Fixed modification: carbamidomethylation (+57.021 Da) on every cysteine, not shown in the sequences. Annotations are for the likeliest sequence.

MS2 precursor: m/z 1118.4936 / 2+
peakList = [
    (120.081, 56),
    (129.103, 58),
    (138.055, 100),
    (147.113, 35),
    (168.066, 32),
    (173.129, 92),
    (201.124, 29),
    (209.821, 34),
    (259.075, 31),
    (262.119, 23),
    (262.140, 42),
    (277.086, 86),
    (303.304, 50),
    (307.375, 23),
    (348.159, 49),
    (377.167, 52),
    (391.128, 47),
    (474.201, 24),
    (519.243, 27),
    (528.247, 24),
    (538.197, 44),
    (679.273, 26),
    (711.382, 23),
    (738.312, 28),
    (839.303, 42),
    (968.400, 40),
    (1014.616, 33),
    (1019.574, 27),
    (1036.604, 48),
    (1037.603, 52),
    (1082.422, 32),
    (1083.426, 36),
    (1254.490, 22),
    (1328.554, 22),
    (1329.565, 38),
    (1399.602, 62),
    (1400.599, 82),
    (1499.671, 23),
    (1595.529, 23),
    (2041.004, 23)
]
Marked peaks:
147.113 → y1
262.140 → y2
377.167 → y3
519.243 → y5
679.273 → y6
839.303 → y7
1082.422 → y9
1328.554 → y11
1399.602 → y12
201.124 → b2
348.159 → b3
738.312 → b6
129.103 → y1-H2O
173.129 → a2
391.128 → int M(ox)EN
538.197 → int M(ox)ENF
120.081 → imm F
1083.426 → y9 isotope
1400.599 → y12 isotope
Top candidate: TVM(ox)ENFVAFVDKCCAADDK, 99%
Mods: oxidation on M3; Elemental formula: C94H146N24O33S3; Theoretical neutral mass: 2234.9646 Da; Precursor mass error: +3.6 ppm; Cleavages seen: 12 of 18; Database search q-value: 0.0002; Protein: Albumin (ALB, P02769); Protein positions: 569-587; Taxon: Bos taurus

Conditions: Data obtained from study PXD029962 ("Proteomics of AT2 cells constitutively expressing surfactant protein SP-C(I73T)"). Sample origin: Mus musculus. Experimental condition: strain: C57BL/6J; material: isolated lung alveolar type 2 cells; genotype: Sftpc I73T knock-in with Emc3 deletion in AT2 cells (I73T/CreERT;Emc3 flox/flox). The protease here was trypsin. The fragmentation method was HCD, and the measurements were made on Q Exactive HF.